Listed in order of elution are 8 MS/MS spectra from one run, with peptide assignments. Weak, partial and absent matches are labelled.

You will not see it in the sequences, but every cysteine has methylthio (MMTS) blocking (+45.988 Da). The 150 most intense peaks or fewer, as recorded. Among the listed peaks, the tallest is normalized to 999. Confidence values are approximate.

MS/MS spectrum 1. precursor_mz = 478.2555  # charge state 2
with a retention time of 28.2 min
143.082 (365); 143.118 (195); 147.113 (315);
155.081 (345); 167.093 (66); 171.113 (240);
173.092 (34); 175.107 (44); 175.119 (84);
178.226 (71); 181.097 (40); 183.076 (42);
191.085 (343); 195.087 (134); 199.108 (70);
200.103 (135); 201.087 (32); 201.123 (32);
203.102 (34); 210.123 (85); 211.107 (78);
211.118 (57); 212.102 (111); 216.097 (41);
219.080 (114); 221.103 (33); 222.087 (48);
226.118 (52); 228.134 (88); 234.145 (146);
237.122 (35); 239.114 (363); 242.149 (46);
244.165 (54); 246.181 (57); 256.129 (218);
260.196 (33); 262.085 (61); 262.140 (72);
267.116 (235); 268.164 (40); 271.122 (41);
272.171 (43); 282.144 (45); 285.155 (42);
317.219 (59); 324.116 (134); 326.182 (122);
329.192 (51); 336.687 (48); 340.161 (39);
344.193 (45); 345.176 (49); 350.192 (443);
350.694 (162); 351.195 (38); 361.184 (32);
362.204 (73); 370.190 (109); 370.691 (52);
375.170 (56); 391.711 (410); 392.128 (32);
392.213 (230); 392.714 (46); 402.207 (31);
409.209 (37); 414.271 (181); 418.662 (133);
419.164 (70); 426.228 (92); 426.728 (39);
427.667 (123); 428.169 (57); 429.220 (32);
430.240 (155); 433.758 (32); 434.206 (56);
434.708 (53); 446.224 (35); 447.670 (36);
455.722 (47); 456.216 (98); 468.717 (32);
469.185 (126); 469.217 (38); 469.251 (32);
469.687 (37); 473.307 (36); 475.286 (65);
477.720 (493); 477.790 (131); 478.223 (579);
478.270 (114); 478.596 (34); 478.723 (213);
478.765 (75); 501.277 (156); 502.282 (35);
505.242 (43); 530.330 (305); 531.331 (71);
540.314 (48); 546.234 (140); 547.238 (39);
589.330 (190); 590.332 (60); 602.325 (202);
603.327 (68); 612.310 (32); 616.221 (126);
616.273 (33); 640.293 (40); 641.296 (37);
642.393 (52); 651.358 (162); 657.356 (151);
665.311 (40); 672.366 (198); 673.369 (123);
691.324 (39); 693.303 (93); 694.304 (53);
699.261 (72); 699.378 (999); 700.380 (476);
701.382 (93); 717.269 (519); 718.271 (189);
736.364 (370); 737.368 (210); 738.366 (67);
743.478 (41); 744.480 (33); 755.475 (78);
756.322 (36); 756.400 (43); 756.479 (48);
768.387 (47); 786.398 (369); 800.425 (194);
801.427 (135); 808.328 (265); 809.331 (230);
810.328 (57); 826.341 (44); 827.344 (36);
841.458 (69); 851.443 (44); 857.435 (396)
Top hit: none found

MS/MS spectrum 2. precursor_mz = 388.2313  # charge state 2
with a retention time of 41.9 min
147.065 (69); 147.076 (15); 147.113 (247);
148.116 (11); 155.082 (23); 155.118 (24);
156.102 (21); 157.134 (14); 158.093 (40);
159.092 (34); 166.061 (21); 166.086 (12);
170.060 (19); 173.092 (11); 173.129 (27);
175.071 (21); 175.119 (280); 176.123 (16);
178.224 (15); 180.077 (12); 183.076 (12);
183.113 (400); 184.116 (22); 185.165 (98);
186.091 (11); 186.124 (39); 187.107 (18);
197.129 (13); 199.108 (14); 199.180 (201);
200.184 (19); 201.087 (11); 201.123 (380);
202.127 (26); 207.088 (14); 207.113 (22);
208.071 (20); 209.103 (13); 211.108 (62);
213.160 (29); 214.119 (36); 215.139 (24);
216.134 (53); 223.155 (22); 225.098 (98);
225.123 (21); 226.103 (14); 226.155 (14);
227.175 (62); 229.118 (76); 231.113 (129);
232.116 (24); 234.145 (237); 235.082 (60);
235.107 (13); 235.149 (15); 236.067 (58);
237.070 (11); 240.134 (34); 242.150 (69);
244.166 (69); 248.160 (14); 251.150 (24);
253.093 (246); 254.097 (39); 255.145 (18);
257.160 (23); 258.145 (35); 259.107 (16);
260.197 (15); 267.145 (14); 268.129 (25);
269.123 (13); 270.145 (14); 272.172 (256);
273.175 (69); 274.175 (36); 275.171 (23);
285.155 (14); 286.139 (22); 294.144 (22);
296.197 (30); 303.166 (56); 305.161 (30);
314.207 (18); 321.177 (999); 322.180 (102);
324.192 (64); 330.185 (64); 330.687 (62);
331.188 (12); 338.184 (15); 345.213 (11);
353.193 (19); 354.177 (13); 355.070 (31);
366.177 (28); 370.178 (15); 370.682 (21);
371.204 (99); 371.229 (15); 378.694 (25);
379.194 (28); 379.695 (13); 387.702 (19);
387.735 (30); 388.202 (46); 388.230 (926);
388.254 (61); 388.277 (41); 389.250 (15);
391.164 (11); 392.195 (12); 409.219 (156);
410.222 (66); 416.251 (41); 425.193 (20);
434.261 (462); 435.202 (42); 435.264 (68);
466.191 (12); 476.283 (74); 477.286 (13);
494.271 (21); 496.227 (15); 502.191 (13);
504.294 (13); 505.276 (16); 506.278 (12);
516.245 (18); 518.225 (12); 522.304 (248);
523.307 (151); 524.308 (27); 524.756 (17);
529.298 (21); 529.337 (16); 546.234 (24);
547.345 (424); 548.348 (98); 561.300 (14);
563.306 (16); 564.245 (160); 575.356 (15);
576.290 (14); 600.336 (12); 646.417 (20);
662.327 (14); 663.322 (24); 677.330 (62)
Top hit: EVLISSK, probability 0.98
PTMs: none
Stretches of unproven order: none
Peak assignments: int. SS-CO 147.076, y1 147.113, y1 iso1 148.116, int. SS 175.071, int. VL-CO 185.165, int. LI-CO 199.180, int. LI-CO iso1 200.184, a2 201.123, a2 iso1 202.127, b2-H2O 211.108, int. VL 213.160, y2-H2O 216.134, int. LI 227.175, b2 229.118, y2 234.145, y2 iso1 235.149, y3-H2O 303.166, a3 314.207, y3 321.177, y3 iso1 322.180, b3-H2O 324.192, prec 2+ 388.230, y4-H2O 416.251, y4 434.261, y4 iso1 435.264, y5-H2O 529.337, y5 547.345, y5 iso1 548.348, y6 646.417

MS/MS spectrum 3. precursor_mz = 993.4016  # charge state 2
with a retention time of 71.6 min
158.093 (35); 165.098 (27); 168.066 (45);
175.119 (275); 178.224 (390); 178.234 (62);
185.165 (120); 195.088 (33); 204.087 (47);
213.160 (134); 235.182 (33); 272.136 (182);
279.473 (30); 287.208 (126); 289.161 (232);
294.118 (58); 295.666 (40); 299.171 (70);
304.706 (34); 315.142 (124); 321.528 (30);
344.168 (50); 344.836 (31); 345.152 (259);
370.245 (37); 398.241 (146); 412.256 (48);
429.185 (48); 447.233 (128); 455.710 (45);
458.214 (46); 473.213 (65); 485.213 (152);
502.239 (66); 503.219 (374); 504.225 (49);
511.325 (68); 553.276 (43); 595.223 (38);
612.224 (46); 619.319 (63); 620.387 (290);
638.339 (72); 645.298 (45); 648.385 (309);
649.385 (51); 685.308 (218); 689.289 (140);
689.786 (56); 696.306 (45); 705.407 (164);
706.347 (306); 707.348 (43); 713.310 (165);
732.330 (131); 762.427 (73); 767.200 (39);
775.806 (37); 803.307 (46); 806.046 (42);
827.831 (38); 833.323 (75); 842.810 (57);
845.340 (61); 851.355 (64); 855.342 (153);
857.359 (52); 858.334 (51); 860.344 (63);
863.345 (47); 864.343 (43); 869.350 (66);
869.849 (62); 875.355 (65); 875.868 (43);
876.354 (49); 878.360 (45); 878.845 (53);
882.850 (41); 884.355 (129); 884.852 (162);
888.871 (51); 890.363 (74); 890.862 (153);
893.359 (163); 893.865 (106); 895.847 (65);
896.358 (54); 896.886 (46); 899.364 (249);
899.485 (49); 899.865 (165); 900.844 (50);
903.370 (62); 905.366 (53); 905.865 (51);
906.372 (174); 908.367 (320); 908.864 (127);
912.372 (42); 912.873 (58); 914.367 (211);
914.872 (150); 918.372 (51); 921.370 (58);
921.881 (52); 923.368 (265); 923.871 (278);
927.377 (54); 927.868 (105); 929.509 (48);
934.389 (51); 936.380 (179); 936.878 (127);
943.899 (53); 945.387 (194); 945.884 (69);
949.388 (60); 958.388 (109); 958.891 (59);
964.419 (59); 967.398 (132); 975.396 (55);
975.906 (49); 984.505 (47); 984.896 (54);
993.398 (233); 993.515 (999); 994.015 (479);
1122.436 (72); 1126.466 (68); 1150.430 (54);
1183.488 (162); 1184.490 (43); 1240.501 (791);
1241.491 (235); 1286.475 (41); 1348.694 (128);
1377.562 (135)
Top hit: no peptide assigned

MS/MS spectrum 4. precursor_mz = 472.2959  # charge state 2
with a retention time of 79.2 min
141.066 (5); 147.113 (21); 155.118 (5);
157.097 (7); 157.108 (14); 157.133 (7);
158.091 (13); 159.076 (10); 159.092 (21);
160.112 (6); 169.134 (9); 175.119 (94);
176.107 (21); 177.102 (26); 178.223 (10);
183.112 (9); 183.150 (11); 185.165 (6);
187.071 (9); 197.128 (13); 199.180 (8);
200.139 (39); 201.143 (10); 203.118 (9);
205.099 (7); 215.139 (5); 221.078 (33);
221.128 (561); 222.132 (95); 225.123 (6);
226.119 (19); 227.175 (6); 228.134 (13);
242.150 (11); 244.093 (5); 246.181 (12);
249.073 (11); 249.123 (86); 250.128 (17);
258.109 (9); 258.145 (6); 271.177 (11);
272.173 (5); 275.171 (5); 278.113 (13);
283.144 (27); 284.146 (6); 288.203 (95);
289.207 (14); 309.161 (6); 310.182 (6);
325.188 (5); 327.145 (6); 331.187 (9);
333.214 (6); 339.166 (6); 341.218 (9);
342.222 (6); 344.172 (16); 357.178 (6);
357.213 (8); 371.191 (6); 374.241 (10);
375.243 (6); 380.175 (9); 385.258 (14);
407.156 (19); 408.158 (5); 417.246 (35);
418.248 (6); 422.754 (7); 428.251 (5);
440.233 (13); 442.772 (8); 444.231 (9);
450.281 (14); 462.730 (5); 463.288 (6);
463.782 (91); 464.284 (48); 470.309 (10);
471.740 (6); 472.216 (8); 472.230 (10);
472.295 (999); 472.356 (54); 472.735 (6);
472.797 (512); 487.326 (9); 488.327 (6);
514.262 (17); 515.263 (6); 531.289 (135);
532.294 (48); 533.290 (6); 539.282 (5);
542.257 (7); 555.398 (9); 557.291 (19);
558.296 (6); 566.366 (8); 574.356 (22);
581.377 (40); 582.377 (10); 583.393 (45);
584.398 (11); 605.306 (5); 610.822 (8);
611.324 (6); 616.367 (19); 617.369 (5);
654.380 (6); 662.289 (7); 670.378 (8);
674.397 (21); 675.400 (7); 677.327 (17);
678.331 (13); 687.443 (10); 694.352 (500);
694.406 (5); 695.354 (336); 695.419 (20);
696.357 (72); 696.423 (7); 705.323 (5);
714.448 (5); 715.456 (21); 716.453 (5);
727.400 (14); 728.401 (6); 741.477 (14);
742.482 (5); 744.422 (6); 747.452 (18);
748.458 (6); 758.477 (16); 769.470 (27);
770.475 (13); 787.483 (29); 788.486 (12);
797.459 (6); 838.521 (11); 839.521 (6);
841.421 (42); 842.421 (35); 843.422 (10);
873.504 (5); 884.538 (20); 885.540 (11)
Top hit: RITVLWR, probability 0.80
Peak assignments: y1-H2O 157.108, y1-NH3 158.091, imm(W) 159.092, y1 175.119, y2-NH3 344.172, prec-H2O 2+ 463.288, prec-NH3 2+ 463.782, prec-NH3 2+ iso1 464.284, b4 470.309, prec 2+ 472.295, prec 2+ iso1 472.797, a5 555.398, b5-NH3 566.366, b5 583.393, b5 iso1 584.398, y5 674.397, y5 iso1 675.400, a6 741.477, a6 iso1 742.482, b6 769.470, b6 iso1 770.475, y6 787.483, y6 iso1 788.486

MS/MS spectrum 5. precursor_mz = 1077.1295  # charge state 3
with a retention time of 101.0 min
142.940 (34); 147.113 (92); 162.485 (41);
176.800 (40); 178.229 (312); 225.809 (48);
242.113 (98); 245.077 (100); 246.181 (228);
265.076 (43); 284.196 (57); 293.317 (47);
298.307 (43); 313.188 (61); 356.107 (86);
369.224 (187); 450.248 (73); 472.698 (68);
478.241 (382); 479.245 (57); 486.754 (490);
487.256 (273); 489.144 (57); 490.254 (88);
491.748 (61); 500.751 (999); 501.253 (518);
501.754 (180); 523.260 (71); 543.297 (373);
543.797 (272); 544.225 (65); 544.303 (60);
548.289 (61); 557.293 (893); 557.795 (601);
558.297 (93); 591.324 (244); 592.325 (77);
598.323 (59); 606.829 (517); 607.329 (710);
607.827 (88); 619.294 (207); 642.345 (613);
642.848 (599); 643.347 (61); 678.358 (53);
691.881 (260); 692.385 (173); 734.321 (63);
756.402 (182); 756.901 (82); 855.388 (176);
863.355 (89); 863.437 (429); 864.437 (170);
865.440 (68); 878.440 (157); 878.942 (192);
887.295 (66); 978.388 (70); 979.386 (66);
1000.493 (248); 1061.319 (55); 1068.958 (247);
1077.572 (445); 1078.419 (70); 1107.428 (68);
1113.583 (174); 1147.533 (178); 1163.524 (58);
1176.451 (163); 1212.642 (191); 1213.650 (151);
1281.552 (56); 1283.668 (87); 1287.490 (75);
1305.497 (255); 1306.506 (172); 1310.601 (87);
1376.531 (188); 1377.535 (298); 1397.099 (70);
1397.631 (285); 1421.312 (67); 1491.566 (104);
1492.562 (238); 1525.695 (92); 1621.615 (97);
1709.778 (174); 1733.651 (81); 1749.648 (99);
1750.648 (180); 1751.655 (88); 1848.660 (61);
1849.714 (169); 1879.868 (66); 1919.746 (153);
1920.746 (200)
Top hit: unassigned

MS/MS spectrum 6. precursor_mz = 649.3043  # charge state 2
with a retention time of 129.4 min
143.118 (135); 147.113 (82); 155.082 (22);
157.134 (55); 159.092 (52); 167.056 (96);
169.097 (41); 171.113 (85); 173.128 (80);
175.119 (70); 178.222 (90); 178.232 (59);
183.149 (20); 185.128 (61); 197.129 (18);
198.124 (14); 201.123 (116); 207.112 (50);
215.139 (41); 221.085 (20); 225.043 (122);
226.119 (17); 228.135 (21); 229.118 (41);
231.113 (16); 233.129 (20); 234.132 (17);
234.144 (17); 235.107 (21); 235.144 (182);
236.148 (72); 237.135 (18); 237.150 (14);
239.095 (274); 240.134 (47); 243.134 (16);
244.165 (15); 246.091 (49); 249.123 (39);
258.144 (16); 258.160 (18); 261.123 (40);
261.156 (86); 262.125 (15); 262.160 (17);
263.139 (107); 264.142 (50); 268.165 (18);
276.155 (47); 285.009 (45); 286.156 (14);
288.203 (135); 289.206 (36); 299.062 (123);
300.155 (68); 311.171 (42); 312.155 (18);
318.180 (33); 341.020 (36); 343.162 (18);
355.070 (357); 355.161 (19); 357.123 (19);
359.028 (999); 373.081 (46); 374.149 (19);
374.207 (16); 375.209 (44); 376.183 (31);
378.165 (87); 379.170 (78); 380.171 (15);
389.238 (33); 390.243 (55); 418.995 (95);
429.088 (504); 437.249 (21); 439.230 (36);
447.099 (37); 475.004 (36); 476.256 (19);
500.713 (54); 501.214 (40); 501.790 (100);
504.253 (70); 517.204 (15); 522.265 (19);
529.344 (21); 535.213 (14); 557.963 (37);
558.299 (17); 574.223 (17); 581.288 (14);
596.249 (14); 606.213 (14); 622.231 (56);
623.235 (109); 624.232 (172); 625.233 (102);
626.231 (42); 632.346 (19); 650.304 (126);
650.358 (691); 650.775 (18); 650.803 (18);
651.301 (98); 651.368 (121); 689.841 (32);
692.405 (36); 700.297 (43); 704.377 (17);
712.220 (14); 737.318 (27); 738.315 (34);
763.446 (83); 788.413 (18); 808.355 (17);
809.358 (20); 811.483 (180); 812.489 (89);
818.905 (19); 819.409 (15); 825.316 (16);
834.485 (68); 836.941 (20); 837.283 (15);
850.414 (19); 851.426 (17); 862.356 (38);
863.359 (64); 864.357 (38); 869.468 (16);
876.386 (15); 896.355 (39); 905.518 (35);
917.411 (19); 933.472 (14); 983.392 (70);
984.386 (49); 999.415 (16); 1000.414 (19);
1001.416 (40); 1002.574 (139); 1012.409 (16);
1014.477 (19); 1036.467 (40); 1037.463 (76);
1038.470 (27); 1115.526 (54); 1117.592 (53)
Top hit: unknown

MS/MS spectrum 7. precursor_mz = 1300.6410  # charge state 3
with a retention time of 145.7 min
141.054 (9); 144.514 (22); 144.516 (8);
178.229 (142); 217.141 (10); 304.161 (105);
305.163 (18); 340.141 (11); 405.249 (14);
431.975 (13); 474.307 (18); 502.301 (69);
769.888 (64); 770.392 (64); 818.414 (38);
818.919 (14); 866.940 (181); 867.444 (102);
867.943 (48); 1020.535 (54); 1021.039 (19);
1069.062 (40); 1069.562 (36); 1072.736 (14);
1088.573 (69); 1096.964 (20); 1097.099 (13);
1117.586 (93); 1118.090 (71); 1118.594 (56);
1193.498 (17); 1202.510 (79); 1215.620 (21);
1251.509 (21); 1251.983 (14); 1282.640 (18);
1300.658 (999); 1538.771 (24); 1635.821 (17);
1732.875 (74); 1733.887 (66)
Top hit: unassigned

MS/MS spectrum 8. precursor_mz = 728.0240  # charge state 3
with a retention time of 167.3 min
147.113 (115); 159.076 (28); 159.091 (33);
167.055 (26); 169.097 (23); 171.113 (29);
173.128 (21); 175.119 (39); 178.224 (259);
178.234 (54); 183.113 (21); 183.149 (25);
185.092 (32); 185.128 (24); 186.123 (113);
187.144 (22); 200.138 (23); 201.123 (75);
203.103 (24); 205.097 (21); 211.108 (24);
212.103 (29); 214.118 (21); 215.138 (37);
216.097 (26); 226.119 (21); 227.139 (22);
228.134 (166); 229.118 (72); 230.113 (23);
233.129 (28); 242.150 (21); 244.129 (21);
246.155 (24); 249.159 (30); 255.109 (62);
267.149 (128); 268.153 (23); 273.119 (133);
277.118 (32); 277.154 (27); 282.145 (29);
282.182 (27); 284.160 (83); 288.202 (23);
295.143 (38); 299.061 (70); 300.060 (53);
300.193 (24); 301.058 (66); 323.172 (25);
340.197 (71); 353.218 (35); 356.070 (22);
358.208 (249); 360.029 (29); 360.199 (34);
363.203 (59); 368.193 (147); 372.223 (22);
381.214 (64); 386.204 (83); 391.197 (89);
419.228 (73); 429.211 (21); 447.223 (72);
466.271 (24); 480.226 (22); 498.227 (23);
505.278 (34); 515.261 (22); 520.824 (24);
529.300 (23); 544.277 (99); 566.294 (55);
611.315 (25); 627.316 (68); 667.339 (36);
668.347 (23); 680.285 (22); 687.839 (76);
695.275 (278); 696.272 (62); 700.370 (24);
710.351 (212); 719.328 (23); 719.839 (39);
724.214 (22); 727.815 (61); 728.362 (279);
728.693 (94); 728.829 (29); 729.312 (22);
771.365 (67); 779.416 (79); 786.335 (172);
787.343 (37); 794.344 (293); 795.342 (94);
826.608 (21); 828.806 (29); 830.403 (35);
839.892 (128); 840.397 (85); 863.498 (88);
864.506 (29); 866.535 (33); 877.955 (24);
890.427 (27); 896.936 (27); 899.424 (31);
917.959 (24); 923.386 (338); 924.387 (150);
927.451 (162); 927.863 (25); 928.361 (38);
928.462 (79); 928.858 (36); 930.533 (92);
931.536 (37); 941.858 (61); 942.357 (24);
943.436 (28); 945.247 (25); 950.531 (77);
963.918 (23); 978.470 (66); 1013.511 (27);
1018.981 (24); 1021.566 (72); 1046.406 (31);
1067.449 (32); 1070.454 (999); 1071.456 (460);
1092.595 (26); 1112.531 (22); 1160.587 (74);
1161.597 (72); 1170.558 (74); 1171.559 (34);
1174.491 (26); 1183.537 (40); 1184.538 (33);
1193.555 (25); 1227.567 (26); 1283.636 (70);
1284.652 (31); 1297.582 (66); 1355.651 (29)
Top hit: LNYIHWVEDLIGHQDSDK, probability 0.90
PTMs: none
Stretches of unproven order: L1-N2, V7-D9, G12-D17
Peak assignments: y1 147.113, imm(W) 159.091, a2 200.138, b2-NH3 211.108, b2 228.134, y2-H2O 244.129, a3 363.203, b3 391.197, y13 2+ 771.365, y7 786.335, y7 iso1 787.343, y14 2+ 839.892, y14 2+ iso1 840.397, y8 899.424, b9 1170.558, b9 iso1 1171.559, b10 1283.636, y12 1355.651
Probable co-eluting peptide: GTGGIFEVCWNAR [z=2] - b2 159.076, y1 175.119, b3 216.097, y2 246.155, b4 273.119, y3 360.199, b5 386.204, y5 695.275, y6 794.344, y7 923.386, y8 1070.454, y9 1183.537, y11 1297.582

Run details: Sampled organism(s): Mus musculus. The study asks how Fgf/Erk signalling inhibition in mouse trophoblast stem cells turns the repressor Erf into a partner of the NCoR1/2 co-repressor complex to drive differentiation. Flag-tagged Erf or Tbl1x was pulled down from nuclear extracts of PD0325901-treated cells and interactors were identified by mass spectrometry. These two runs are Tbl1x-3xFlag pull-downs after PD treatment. Conditions of this sample: strain: TSGFP trophoblast stem cell line; material: trophoblast stem cells; genotype: Tbl1x-3xFlag overexpression; treatment: PD0325901; dose: 3 µM; extract: anti-FLAG co-immunoprecipitation of nuclear extract, on-bead digest; method: Orbitrap Fusion Lumos. For digestion, trypsin was used. Method used for fragmentation: HCD.